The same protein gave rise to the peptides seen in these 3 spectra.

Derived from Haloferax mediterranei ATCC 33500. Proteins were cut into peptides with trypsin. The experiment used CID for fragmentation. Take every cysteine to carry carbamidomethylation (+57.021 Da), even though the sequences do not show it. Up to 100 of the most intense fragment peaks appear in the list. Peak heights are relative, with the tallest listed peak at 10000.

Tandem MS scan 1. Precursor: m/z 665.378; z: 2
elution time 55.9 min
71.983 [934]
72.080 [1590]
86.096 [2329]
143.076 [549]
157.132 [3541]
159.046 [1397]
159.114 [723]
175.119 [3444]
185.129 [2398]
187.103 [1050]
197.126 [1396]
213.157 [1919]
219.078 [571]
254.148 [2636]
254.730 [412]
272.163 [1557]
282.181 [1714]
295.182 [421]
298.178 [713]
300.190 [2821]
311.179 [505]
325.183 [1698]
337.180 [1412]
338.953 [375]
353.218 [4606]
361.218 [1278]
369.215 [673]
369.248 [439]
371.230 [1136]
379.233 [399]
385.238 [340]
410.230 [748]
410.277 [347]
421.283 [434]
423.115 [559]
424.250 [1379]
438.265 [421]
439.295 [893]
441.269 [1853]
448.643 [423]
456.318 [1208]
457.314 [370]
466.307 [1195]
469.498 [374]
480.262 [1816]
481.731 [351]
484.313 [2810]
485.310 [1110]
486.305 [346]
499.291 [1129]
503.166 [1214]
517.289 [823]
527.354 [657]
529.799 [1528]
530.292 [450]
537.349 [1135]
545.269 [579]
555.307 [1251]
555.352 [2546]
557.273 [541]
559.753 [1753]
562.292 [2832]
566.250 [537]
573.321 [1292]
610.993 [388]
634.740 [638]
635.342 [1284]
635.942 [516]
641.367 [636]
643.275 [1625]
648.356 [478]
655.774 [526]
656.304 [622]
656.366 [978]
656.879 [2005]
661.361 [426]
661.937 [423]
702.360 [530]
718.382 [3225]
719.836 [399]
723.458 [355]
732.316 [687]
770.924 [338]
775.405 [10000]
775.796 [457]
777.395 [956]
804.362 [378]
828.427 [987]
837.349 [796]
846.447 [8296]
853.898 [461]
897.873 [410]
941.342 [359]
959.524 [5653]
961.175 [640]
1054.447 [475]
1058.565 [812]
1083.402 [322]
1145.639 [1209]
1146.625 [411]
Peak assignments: 175.119: y1 +R; 361.218: y3 +SV; 562.292: y5 +NS; 661.361: y6 +V; 718.382: y7 +G; 775.405: y8 +G; 846.447: y9 +A; 959.524: y10 +L; 480.262: y10²⁺; 529.799: y11²⁺ +V; 1145.639: y12 +S; 573.321: y12²⁺; 185.129: b2 +AL; 272.163: b3 +S; 371.230: b4 +V; 484.313: b5 +L; 555.352: b6 +A; 545.269: y5-NH3; 828.427: y9-H2O; 254.148: b3-H2O; 353.218: b4-H2O; 466.307: b5-H2O; 537.349: b6-H2O; 157.132: a2; 456.318: a5; 527.354: a6; 656.366: prec-H2O²⁺; 213.157: VL internal; 282.181: LSV-H2O internal; 300.190: LSV internal; 72.080: Imm-V; 86.096: Imm-L/I
Leading candidate: ALSVLAGGVNSSVR 99%

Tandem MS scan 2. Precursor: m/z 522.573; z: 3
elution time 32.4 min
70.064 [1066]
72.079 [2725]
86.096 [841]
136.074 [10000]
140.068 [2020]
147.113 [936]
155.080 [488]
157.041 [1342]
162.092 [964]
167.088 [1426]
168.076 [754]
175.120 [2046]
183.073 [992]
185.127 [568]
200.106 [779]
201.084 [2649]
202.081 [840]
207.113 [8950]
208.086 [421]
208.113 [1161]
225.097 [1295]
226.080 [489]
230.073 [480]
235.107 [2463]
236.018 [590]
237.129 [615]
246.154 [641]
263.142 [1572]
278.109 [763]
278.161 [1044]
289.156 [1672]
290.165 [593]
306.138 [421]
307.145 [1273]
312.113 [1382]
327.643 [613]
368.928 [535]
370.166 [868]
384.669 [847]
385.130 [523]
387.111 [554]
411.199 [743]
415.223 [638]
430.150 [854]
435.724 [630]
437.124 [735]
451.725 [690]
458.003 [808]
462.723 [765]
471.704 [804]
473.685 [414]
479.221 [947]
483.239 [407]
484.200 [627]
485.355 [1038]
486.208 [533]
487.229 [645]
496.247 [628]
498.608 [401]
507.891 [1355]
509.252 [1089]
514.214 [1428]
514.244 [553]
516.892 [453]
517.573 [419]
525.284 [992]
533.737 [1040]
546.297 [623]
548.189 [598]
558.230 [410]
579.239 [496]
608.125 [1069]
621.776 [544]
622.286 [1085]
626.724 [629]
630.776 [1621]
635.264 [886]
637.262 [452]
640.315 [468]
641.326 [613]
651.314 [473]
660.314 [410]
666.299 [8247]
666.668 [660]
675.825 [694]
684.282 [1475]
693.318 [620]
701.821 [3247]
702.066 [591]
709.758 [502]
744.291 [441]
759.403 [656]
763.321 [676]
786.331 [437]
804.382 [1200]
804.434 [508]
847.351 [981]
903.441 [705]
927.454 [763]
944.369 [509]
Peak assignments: 175.120: y1 +R; 289.156: y2 +N; 525.284: y4 +HV; 263.142: y4²⁺; 640.315: y5 +D; 451.725: y7²⁺ +VY; 630.776: y10²⁺ +END; 666.299: y11²⁺ +A; 701.821: y12²⁺ +A; 235.107: b2 +YA; 306.138: b3 +A; 763.321: b7; 621.776: y10-H2O²⁺; 693.318: y12-NH3²⁺; 207.113: a2; 516.892: prec-NH3³⁺; 201.084: AE internal; 72.079: Imm-V; 136.074: Imm-Y
Leading candidate: YAAENDVYDHVNR 99%

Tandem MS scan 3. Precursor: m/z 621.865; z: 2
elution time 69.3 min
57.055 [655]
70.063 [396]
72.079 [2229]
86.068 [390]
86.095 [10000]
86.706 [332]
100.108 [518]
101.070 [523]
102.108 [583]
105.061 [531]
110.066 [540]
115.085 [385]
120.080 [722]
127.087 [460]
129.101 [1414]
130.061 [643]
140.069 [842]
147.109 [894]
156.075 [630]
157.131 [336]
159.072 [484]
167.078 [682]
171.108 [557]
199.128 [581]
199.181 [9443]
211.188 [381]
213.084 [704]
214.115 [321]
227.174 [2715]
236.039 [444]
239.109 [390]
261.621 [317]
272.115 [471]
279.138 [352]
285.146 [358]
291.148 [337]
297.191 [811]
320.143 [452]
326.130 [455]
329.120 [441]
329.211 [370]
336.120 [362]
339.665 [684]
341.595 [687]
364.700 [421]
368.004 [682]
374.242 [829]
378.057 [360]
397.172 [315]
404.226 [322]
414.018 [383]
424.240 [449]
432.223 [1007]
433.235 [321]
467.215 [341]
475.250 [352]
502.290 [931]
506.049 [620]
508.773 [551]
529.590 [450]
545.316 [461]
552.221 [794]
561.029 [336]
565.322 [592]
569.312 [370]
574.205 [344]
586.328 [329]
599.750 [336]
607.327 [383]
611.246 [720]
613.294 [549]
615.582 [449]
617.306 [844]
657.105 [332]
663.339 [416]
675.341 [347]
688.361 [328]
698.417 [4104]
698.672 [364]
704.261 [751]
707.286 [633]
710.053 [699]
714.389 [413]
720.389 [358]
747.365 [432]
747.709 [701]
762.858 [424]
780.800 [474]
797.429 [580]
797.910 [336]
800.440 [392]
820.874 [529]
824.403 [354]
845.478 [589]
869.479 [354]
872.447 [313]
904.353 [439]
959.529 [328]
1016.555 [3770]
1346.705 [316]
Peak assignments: 374.242: y4; 502.290: y6 +GA; 698.417: y8 +PV; 845.478: y9 +F; 959.529: y11 +GG; 1016.555: y12 +G; 508.773: y12²⁺; 565.322: y13²⁺ +I; 227.174: b2 +II; 545.316: b6; 869.479: b10; 129.101: y1-H2O; 199.181: a2; 70.063: Imm-P; 72.079: Imm-V; 86.095: Imm-L/I; 120.080: Imm-F
Leading candidate: IIGGGFPVGAIGGK 99%

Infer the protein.
Glutamate-1-semialdehyde 2,1-aminomutase (hemL, I3R0S2).

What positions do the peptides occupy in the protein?
ALSVLAGGVNSSVR (13-26), IIGGGFPVGAIGGK (264-277), YAAENDVYDHVNR (312-324).

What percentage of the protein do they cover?
41 of its 445 residues (9%).